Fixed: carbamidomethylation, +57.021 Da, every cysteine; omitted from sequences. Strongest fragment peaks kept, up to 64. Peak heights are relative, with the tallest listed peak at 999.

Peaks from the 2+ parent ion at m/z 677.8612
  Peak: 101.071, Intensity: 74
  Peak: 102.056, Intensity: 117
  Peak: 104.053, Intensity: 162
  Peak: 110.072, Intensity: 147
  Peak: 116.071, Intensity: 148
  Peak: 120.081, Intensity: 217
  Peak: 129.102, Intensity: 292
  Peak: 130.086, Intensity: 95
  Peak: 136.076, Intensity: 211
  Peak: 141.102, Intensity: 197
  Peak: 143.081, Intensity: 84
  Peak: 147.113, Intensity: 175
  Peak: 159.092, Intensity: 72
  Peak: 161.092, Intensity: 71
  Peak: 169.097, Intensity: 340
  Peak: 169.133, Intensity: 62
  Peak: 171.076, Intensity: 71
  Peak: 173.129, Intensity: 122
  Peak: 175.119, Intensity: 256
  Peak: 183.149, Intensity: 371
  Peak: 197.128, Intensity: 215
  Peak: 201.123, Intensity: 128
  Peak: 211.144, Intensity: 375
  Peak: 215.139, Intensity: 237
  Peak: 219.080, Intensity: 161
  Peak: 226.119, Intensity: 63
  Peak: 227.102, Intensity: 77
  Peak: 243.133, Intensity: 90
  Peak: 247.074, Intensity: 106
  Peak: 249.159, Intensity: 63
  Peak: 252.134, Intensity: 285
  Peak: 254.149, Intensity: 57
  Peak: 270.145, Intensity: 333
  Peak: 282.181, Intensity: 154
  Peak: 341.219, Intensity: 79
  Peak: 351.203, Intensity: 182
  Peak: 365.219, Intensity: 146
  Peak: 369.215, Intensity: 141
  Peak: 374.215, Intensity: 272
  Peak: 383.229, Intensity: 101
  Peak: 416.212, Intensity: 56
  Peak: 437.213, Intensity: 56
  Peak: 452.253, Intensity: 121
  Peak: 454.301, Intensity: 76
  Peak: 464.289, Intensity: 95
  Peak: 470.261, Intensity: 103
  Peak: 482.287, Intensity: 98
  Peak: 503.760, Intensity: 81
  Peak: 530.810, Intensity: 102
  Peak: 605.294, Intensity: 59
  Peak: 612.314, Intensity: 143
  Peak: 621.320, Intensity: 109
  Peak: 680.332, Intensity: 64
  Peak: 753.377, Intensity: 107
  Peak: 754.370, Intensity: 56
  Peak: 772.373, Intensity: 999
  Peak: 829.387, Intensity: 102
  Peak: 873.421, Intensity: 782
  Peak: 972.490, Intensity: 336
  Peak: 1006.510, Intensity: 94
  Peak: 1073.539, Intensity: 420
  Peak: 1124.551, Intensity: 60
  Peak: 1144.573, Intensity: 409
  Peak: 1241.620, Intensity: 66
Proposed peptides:
1) LPATVTPWDQAR [0.99]
Molecular formula: C61H95N17O18
Calculated monoisotopic mass: 1353.7041 Da
Share of listed intensity explained: 62%
Bond coverage: 8 of 11
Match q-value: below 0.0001
Neutral mass: 1353.708 Da
Order not shown by the fragments: P7-D9, Q10-A11
Identified fragments: 101.07 -> immonium Q, 141.10 -> internal PA-CO, 159.09 -> immonium W, 169.10 -> internal PA, 173.13 -> internal TV-CO, 175.12 -> y(1), 183.15 -> a(2), 201.12 -> internal TV, 211.14 -> b(2), 252.13 -> internal PAT-H2O, 270.15 -> internal PAT, 282.18 -> b(3), 365.22 -> b(4)-H2O, 369.22 -> internal PATV, 374.22 -> y(3), 383.23 -> b(4), 437.21 -> y(7)++, 464.29 -> b(5)-H2O, 470.26 -> internal PATVT, 612.31 -> y(11)-H2O++, 621.32 -> y(11)++, 754.37 -> y(6)-H2O, 772.37 -> y(6), 873.42 -> y(7), 972.49 -> y(8), 1073.54 -> y(9), 1144.57 -> y(10), 1241.62 -> y(11)

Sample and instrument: The sample derives from Myxococcus xanthus DK 1622. The peptides result from digestion with trypsin. Instrument | Q Exactive.